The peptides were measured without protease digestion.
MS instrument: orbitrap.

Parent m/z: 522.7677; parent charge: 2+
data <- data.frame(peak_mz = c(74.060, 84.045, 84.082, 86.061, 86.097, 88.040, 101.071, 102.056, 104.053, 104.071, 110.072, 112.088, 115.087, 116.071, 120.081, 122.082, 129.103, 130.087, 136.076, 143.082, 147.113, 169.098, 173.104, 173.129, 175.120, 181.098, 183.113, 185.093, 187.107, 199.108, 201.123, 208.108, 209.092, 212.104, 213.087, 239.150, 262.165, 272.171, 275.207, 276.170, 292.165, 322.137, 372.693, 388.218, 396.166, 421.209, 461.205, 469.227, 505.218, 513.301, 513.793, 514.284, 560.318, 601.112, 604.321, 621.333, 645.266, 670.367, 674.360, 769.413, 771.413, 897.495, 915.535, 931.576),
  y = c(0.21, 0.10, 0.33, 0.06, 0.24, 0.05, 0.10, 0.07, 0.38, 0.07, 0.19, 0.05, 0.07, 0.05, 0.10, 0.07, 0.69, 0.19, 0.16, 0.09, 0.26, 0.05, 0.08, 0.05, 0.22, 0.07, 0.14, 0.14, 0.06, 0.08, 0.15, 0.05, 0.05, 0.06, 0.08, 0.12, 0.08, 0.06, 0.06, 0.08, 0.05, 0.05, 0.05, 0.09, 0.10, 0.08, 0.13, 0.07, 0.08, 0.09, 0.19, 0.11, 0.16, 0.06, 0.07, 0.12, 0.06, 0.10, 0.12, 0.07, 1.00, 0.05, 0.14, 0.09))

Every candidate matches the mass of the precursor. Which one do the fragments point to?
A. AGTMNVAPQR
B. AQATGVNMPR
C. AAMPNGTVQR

AAMPNGTVQR, labeled C. Matching the b and y ions to the spectrum gives 1 for A, 2 for B and 5 for C.

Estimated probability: 98%
Identified fragments:
771.413 y7
104.053 M immonium
175.120 y1
74.060 T immonium
560.318 y5
674.360 y6
84.045 Q-NH3 immonium
101.071 Q immonium
143.082 b2
115.087 a2
112.088 R-NH3 immonium